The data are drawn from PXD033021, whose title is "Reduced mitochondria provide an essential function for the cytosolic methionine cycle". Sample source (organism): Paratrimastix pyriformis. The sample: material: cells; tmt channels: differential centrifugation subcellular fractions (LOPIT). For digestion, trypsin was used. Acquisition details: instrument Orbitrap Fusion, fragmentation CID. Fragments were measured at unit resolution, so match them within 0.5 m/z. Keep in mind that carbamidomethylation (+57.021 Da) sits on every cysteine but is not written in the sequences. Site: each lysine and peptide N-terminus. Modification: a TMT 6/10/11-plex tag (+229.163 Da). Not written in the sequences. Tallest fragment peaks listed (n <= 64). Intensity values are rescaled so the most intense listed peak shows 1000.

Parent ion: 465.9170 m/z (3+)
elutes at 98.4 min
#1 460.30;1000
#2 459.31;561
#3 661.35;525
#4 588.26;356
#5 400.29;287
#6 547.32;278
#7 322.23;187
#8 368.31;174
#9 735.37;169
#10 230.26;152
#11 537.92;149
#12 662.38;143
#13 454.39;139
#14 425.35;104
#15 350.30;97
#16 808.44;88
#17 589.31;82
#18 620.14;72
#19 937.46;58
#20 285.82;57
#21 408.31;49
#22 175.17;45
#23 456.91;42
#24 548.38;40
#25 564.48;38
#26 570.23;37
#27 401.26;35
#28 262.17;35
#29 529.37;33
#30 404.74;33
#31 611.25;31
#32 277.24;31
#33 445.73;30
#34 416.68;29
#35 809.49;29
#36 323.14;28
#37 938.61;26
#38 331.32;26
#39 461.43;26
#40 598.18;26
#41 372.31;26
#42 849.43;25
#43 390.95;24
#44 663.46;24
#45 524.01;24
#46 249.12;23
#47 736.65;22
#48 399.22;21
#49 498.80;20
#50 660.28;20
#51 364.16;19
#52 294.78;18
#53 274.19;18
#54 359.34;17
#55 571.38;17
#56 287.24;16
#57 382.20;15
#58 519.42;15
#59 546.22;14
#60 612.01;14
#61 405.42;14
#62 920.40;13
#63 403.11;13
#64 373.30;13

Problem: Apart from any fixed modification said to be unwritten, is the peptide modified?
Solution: No modification to report.

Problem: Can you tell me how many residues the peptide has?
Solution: 9 residues long.

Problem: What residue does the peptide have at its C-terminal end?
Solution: R, arginine.

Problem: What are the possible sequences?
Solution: GLFNFEHFR, 0.99

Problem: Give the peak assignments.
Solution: {"y1": 175.17, "y2": 322.23, "y3": 459.31, "y3++": 230.26, "y4": 588.26, "y5": 735.37, "y5++": 368.31, "y6": 849.43, "y6++": 425.35, "y7++": 498.80, "b1": 287.24, "b2": 400.29, "b3": 547.32, "b4": 661.35, "b4++": 331.32, "b5": 808.44, "b5++": 404.74, "b6": 937.46, "b7++": 537.92, "b8++": 611.25, "y4-H2O": 570.23, "a2": 372.31, "b2 13C": 401.26, "b3 13C": 548.38, "y4-H2O 13C": 571.38, "y4 13C": 589.31, "b4 13C": 662.38, "b5 13C": 809.49, "b6 13C": 938.61}